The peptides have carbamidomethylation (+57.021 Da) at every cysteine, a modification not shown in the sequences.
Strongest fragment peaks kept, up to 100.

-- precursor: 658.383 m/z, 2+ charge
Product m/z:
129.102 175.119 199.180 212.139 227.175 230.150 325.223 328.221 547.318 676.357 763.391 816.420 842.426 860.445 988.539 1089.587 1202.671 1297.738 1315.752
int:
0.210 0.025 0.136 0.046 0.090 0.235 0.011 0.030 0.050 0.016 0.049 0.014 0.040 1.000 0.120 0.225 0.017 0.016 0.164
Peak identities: 175.12 [y1+ +R] | 547.32 [y5+] | 676.36 [y6+ +E] | 763.39 [y7+ +S] | 860.45 [y8+ +P] | 988.54 [y9+ +K] | 1089.59 [y10+ +T] | 1202.67 [y11+ +I] | 227.18 [b2+ +LI] | 328.22 [b3+ +T] | 842.43 [y8-H2O+] | 199.18 [a2+] | 1315.75 [precursor+] | 212.14 [TK-H2O internal] | 230.15 [TK internal]
Call: LITKPSEGTTLR [confident]
Cleavages seen: 8 of 11
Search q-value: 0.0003
Precursor neutral mass: 1314.751 Da

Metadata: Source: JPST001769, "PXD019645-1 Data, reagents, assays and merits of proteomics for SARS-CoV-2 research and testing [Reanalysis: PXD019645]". Digested with trypsin. Acquisition instrument: Orbitrap Fusion Lumos.